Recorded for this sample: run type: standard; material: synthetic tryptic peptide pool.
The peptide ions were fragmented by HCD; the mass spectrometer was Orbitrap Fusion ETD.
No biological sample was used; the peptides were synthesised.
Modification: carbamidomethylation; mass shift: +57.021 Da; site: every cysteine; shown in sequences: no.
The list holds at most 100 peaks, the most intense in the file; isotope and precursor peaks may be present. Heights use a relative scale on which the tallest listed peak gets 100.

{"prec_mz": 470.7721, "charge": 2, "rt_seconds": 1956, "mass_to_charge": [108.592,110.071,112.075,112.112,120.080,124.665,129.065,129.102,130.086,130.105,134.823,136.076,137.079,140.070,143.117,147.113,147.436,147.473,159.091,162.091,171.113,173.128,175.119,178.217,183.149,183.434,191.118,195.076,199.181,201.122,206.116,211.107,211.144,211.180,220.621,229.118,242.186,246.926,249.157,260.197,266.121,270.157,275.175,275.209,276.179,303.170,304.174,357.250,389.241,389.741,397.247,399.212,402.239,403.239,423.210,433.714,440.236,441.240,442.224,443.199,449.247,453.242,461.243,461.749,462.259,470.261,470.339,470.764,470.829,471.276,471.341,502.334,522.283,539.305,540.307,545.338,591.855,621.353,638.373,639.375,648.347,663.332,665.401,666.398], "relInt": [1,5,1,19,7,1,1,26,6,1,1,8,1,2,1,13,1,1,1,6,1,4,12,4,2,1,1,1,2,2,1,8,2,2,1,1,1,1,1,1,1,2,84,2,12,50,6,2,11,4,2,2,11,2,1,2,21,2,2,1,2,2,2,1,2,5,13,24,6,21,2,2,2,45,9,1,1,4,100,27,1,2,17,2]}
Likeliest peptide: [Delta:H(2)C(2)]-YLVVHQR
Reliability: low, 50%
Alternative assignments: -
Precursor neutral mass: 939.530 Da
Explained peaks: 110.07: Imm-H | 136.08: Imm-Y | 137.08: Imm-Y+i | 162.09: a1 | 175.12: y1 | 270.16: y4^2 | 275.18: a2 | 276.18: a2+i | 303.17: b2 | 304.17: b2+i | 402.24: b3 | 403.24: b3+i | 423.21: y3-NH3 | 440.24: y3 | 441.24: y3+i | 462.26: prec-NH3^2 | 522.28: y4-NH3 | 539.31: y4 | 540.31: y4+i | 621.35: y5-NH3 | 638.37: b5 | 639.38: b5+i